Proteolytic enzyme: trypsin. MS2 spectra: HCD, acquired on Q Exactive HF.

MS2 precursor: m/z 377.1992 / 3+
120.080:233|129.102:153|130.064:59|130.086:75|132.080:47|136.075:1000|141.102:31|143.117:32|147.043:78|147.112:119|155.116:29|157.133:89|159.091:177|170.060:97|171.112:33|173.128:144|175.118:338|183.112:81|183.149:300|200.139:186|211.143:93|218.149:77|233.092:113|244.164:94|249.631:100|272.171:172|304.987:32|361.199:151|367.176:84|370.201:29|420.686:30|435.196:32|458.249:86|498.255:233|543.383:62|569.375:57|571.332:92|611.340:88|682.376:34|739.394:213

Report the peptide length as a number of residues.
It contains 9 residues.

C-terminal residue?
Arginine [R].

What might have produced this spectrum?
YNLGAIHWR (prob. 99%)

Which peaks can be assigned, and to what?
175.12 (y1), 361.20 (y2), 498.26 (y3), 249.63 (y3²⁺), 611.34 (y4), 682.38 (y5), 739.39 (y6), 370.20 (y6²⁺), 143.12 (internal LG-CO), 171.11 (internal LG), 136.08 (imm Y), 159.09 (imm W)